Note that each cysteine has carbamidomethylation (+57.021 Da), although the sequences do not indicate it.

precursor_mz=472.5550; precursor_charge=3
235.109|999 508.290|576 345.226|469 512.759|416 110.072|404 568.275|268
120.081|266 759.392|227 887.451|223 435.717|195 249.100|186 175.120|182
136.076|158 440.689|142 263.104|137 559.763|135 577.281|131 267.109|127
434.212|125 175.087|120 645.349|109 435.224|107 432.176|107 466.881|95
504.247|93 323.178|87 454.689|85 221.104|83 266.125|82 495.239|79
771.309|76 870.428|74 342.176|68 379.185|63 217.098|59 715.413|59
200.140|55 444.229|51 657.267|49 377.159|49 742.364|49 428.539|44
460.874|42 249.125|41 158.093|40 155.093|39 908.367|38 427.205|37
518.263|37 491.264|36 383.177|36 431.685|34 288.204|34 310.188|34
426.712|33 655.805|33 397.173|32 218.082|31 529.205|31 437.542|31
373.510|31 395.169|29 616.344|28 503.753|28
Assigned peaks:
m/z 110.072: imm(H)
m/z 120.081: imm(F)
m/z 136.076: imm(Y)
m/z 158.093: y1-NH3
m/z 175.120: y1
m/z 235.109: a2
m/z 249.100: internal EH-H2O
m/z 263.104: b2
m/z 266.125: internal HQ
m/z 267.109: internal EH
m/z 288.204: y2
m/z 323.178: y5^2
m/z 342.176: y8^3
m/z 345.226: y3
m/z 377.159: internal EHQ-H2O
m/z 395.169: internal EHQ
m/z 434.212: y10^3
m/z 435.717: y7-NH3^2
m/z 444.229: y7^2
m/z 454.689: b7^2
m/z 466.881: parent-NH3^3
m/z 491.264: y4-NH3
m/z 504.247: y8-NH3^2
m/z 508.290: y4
m/z 512.759: y8^2
m/z 529.205: b4
m/z 568.275: y9-H2O^2
m/z 577.281: y9^2
m/z 645.349: y5
m/z 657.267: b5
m/z 742.364: y6-NH3
m/z 759.392: y6
m/z 771.309: b6
m/z 870.428: y7-NH3
m/z 887.451: y7
m/z 908.367: b7
Putative peptide: DFEHQNHYGIR (secure, 99%)
Chemical formula: C62H86N20O19; Monoisotopic mass: 1414.6378 Da; Precursor mass error: +3.8 ppm; Bonds covered: 10 of 10; Organism: Homo sapiens; Observed mass: 1414.643 Da; Residues the ladder does not order: none

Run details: The sample analysed here came from Homo sapiens. How were the ions fragmented? By HCD.